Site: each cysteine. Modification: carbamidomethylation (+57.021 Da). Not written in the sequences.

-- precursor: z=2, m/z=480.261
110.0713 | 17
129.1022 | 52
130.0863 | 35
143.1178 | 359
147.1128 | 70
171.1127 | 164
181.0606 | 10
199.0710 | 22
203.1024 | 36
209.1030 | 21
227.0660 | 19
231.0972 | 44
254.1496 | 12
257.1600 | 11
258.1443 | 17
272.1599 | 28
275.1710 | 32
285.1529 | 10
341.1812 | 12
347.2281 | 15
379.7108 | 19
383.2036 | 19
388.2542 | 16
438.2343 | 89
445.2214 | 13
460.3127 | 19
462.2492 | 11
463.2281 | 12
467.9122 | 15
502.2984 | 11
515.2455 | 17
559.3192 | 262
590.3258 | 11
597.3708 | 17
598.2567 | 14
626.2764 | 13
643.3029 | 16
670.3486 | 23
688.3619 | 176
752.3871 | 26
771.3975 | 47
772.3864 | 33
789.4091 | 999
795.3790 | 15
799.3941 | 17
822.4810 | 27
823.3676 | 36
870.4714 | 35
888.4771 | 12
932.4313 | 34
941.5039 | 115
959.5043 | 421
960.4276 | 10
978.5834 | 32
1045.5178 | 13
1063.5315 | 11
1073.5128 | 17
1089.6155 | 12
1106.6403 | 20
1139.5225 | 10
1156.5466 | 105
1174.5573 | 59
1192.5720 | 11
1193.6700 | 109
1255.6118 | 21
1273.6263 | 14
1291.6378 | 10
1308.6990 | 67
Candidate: AVTEGNLQK (prob. 0.99)
Modifications: none
Formula: C40H70N12O15
Calculated monoisotopic mass: 958.5084 Da
Matched intensity: 61%
Cleavages seen: 8 of 8
Protein's organism: Mus musculus
Measured neutral mass: 958.507 Da
Fragment assignments: [(129.10, "y1-H2O"), (130.09, "y1-NH3"), (143.12, "a2"), (147.11, "y1"), (171.11, "b2"), (203.10, "internal-TE-CO"), (231.10, "internal-TE"), (254.15, "b3-H2O"), (257.16, "y2-H2O"), (258.14, "y2-NH3"), (272.16, "b3"), (275.17, "y2"), (285.15, "internal-GNL"), (388.25, "y3"), (502.30, "y4"), (559.32, "y5"), (670.35, "y6-H2O"), (688.36, "y6"), (771.40, "y7-H2O"), (772.39, "y7-NH3"), (789.41, "y7"), (870.47, "y8-H2O"), (888.48, "y8")]

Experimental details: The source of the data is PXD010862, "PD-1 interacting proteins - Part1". Sample from Mus musculus. Conditions of this sample: material: CD4+ effector T cells; extract: Strep-Tactin affinity purification of PD-1 complexes. The proteins underwent trypsin digestion. Acquisition instrument: Orbitrap Fusion Lumos. Where isotope peaks gave a fragment's charge, it was converted to its singly charged m/z.